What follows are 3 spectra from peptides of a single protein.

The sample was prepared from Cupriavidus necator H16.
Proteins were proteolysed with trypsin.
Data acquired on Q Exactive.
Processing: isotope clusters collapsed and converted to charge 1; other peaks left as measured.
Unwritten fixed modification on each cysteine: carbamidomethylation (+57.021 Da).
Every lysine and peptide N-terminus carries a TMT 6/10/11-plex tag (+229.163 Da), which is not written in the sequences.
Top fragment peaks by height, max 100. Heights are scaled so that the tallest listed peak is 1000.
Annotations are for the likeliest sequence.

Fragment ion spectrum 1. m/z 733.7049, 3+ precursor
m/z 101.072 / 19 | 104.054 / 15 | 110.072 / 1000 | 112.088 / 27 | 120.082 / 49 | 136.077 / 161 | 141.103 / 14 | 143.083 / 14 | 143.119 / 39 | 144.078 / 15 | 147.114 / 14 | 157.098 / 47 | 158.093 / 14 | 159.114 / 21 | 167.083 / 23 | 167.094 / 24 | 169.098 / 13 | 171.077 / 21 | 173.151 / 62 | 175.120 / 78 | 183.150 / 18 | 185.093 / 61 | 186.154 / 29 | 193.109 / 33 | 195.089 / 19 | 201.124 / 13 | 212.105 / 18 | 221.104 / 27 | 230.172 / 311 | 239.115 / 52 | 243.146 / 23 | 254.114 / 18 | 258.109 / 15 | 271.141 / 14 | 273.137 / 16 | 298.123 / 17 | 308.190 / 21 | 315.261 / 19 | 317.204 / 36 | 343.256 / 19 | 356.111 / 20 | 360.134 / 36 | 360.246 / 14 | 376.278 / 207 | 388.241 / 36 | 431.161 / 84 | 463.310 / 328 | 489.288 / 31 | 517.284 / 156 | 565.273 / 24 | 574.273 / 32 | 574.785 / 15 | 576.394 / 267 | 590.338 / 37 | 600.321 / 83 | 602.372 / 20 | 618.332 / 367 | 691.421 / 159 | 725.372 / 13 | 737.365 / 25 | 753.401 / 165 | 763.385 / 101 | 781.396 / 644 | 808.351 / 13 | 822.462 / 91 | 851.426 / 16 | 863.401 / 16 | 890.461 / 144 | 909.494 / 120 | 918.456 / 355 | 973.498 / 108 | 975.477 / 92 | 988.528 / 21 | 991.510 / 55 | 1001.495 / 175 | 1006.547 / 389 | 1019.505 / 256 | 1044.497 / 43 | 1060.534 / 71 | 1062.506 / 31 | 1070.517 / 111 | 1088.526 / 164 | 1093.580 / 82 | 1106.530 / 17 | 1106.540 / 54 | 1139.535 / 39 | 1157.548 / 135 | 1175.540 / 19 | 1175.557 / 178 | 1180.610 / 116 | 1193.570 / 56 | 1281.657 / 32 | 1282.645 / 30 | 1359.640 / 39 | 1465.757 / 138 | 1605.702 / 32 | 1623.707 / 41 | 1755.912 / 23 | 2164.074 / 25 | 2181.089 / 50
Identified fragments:
376.278 → y1+
463.310 → y2+
576.394 → y3+
691.421 → y4+
822.462 → y5+
909.494 → y6+
1006.547 → y7+
1093.580 → y8+
1180.610 → y9+
1281.657 → y10+
317.204 → b1+
388.241 → b2+
517.284 → b3+
618.332 → b4+
781.396 → b5+
918.456 → b6+
1019.505 → b7+
1106.530 → b8+
1193.570 → b9+
988.528 → y7-H2O+
600.321 → b4-H2O+
763.385 → b5-H2O+
1001.495 → b7-H2O+
1088.526 → b8-H2O+
1175.557 → b9-H2O+
1359.640 → b11-H2O+
1605.702 → b13-H2O+
360.246 → a2+
489.288 → a3+
590.338 → a4+
753.401 → a5+
890.461 → a6+
991.510 → a7+
157.098 → internal-SP-CO
167.083 → internal-SP-H2O
185.093 → internal-SP
201.124 → internal-IS
221.104 → internal-HT-H2O
239.115 → internal-HT
431.161 → internal-PSMD
104.054 → immonium M
110.072 → immonium H
136.077 → immonium Y
230.172 → whole tag
Candidate: SAETYHTSSPSMDISK
Est. probability: 99%

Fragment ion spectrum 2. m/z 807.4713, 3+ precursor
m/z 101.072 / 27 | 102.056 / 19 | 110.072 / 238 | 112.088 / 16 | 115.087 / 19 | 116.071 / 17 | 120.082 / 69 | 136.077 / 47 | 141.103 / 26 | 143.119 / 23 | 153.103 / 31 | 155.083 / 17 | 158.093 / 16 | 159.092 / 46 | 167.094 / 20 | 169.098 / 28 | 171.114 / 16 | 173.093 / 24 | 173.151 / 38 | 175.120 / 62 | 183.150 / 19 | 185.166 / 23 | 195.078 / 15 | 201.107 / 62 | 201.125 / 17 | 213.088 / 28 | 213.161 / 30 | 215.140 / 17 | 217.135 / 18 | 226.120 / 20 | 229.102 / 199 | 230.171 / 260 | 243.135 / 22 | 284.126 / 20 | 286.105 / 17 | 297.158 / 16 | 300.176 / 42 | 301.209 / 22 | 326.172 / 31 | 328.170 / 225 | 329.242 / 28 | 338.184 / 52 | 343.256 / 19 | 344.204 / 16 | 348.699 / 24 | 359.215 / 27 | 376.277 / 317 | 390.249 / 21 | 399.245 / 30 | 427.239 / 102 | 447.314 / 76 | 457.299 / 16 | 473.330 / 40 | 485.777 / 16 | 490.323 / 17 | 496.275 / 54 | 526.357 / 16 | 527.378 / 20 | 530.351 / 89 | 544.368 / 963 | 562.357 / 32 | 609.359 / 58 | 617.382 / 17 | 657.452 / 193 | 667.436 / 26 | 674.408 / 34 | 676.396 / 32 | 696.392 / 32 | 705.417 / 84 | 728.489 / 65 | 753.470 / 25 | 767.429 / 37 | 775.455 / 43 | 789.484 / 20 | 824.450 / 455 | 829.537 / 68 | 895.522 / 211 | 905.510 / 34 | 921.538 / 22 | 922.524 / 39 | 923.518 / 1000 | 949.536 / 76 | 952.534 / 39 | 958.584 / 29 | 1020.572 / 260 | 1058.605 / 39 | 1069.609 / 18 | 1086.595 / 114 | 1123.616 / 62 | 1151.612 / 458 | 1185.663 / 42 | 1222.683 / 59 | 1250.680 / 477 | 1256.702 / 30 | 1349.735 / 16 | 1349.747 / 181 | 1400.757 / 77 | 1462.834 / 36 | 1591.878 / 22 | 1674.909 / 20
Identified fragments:
376.277 → y1+
447.314 → y2+
544.368 → y3+
657.452 → y4+
728.489 → y5+
829.537 → y6+
958.584 → y7+
359.215 → b1+
496.275 → b2+
609.359 → b3+
696.392 → b4+
348.699 → b4++
767.429 → b5+
824.450 → b6+
923.518 → b7+
1020.572 → b8+
1151.612 → b9+
1250.680 → b10+
1349.747 → b11+
1462.834 → b12+
1591.878 → b13+
526.357 → y3-H2O+
905.510 → b7-H2O+
1674.909 → b14-H2O+
895.522 → a7+
1123.616 → a9+
1222.683 → a10+
141.103 → internal-PA-CO
155.083 → internal-TA-H2O
169.098 → internal-PA
173.093 → internal-TA
185.166 → internal-VL-CO
201.107 → internal-PM-CO
201.125 → internal-LS
213.161 → internal-VL
215.140 → internal-LE-CO
229.102 → internal-PM
243.135 → internal-LE
328.170 → internal-VPM
338.184 → internal-HLS
427.239 → internal-VPMV
102.056 → immonium E
110.072 → immonium H
230.171 → whole tag
Candidate: EHLSAGVPMVVLETALPAK
Est. probability: 99%

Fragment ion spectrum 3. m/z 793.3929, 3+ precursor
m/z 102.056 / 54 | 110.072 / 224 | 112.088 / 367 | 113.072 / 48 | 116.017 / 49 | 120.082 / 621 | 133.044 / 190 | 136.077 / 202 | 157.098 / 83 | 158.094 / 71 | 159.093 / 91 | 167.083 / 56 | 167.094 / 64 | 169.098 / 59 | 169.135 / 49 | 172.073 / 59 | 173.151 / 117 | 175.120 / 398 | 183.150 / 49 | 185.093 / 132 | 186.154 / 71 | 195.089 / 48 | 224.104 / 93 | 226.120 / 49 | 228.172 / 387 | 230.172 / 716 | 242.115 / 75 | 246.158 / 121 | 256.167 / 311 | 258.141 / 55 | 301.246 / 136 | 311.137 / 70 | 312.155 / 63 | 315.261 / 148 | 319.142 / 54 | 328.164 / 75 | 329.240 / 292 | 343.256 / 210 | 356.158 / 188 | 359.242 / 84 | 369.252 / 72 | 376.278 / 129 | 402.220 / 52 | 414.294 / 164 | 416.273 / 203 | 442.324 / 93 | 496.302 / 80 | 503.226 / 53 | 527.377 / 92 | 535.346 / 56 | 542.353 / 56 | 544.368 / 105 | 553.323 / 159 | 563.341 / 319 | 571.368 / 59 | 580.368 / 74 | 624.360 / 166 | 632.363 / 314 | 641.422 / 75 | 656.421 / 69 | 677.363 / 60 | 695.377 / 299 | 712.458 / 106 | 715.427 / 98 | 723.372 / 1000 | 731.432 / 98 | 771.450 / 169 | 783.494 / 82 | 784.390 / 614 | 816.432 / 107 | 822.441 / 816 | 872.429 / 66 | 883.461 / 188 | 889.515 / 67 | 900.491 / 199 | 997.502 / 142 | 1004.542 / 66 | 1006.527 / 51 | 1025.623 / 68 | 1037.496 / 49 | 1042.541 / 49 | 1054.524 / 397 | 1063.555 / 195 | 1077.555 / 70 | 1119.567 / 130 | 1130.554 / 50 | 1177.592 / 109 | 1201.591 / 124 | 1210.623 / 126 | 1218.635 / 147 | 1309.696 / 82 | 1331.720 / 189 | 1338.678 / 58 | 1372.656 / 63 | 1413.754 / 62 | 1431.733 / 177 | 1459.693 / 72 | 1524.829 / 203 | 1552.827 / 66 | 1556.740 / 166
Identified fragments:
175.120 → y1+
246.158 → y2+
359.242 → y3+
496.302 → y4+
553.323 → y5+
624.360 → y6+
784.390 → y7+
883.461 → y8+
997.502 → y9+
1054.524 → y10+
1201.591 → y11+
1372.656 → y13+
1459.693 → y14+
1556.740 → y15+
329.240 → b1+
416.273 → b2+
563.341 → b3+
723.372 → b4+
822.441 → b5+
1006.527 → b7+
1063.555 → b8+
1177.592 → b9+
158.094 → y1-NH3+
1037.496 → y10-NH3+
301.246 → a1+
535.346 → a3+
695.377 → a4+
157.098 → internal-PS-CO
167.083 → internal-PS-H2O
167.094 → internal-GH-CO
172.073 → internal-GN
185.093 → internal-PS
195.089 → internal-GH
224.104 → internal-PSG-H2O
242.115 → internal-PSG
319.142 → internal-GNF
356.158 → internal-PSGN
503.226 → internal-PSGNF
110.072 → immonium H
112.088 → immonium R-NH3
120.082 → immonium F
133.044 → immonium C(cam)
230.172 → whole tag
Candidate: VSFCVPSGNFGNVCAGHIAR
Est. probability: 99%

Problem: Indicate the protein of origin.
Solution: Threonine synthase (thrC, Q0K9F9).

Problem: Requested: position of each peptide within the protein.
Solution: VSFCVPSGNFGNVCAGHIAR (261-280), SAETYHTSSPSMDISK (313-328), EHLSAGVPMVVLETALPAK (414-432).

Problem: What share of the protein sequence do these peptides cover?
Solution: They account for 55 of the protein's 481 residues (11%).